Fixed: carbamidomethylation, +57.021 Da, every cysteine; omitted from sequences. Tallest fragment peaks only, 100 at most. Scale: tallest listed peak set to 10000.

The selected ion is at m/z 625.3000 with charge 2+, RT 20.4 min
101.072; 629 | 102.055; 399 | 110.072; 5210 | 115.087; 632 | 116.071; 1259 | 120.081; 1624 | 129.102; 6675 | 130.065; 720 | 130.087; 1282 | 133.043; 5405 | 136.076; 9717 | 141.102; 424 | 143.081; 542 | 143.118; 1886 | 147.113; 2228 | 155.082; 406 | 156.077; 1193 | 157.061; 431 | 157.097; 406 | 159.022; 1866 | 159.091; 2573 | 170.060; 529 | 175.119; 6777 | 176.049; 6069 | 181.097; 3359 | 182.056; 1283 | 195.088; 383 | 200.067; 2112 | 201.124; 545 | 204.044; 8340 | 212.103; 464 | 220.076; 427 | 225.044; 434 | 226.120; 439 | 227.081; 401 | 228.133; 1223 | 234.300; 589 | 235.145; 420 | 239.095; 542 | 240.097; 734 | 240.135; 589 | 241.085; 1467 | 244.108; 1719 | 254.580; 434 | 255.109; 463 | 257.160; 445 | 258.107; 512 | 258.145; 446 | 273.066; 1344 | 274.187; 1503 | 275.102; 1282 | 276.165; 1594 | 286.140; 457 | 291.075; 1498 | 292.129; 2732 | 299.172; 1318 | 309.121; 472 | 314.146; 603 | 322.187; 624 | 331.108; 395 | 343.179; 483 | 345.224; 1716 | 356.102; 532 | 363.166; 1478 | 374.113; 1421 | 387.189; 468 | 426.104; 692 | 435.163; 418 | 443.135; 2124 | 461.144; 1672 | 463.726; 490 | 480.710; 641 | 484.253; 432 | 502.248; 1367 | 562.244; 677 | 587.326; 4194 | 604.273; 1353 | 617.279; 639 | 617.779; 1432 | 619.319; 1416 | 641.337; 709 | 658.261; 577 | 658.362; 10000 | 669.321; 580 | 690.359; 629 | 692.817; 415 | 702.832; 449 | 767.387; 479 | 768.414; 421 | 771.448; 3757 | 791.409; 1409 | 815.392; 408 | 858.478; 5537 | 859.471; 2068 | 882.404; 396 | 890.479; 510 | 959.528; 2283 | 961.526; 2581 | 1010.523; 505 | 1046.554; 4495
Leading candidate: [Carbamyl]-CSTSIANQAVR
How sure: 0.99
Mods: carbamylation on the N-terminus | Molecular formula: C48H84N18O19S | Bonds covered: 9 of 10 | Precursor neutral mass: 1248.585 Da
Ions assigned: 101.072 [immonium Q] | 133.043 [immonium C(cam)] | 175.119 [y1] | 176.049 [a1] | 204.044 [b1] | 257.160 [y2-NH3] | 273.066 [b2-H2O] | 274.187 [y2] | 291.075 [b2] | 299.172 [internal IAN] | 314.146 [internal ANQ] | 345.224 [y3] | 374.113 [b3-H2O] | 461.144 [b4-H2O] | 587.326 [y5] | 641.337 [y6-NH3] | 658.362 [y6] | 771.448 [y7] | 858.478 [y8] | 959.528 [y9] | 1046.554 [y10]

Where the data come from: The sample under study is from Homo sapiens. Recorded for this sample: material: lung tissue; clinical group: adjacent non-tumor lung; method: label-free LC-MS/MS, Q Exactive, basic reversed-phase fractionation; fraction: bRPLC fraction 03. The peptides result from digestion with trypsin. Fragmentation method: HCD.